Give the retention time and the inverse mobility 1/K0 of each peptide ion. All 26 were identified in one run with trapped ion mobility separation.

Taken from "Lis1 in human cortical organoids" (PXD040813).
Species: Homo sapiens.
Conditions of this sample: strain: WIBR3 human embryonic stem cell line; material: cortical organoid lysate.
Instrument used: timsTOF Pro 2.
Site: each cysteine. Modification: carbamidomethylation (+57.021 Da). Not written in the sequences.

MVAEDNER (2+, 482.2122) RT 4.9 min; 1/K0 = 0.798
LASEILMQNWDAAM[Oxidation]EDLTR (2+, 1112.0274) RT 76.6 min; 1/K0 = 1.159
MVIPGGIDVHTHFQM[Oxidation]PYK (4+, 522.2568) RT 53.9 min; 1/K0 = 0.777
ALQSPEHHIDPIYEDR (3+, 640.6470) RT 31.7 min; 1/K0 = 0.902
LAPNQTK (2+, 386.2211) RT 2.5 min; 1/K0 = 0.711
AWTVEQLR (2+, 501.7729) RT 38.8 min; 1/K0 = 0.816
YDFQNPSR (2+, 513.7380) RT 20.5 min; 1/K0 = 0.818
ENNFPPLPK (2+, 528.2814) RT 40.4 min; 1/K0 = 0.819
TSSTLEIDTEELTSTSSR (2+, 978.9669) RT 50.8 min; 1/K0 = 1.102
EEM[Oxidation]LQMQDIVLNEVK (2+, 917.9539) RT 63.2 min; 1/K0 = 1.067
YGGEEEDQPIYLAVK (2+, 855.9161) RT 50.6 min; 1/K0 = 1.046
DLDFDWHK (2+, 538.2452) RT 43.8 min; 1/K0 = 0.835
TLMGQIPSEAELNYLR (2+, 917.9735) RT 66.1 min; 1/K0 = 1.082
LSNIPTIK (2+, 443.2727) RT 30.7 min; 1/K0 = 0.765
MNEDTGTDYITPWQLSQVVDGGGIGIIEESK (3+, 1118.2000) RT 95.6 min; 1/K0 = 1.057
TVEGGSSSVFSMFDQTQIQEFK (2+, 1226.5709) RT 75.7 min; 1/K0 = 1.225
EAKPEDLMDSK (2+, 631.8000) RT 19.1 min; 1/K0 = 0.910
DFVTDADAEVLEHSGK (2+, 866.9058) RT 53.4 min; 1/K0 = 1.116
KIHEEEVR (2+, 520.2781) RT 3.4 min; 1/K0 = 0.864
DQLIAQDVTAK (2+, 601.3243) RT 45.1 min; 1/K0 = 0.875
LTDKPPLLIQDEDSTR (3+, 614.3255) RT 42.3 min; 1/K0 = 0.808
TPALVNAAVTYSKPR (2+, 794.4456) RT 39.2 min; 1/K0 = 1.074
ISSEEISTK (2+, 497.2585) RT 12.5 min; 1/K0 = 0.781
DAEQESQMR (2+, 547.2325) RT 6.9 min; 1/K0 = 0.811
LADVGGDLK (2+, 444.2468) RT 23.1 min; 1/K0 = 0.762
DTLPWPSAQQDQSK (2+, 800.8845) RT 44.8 min; 1/K0 = 0.993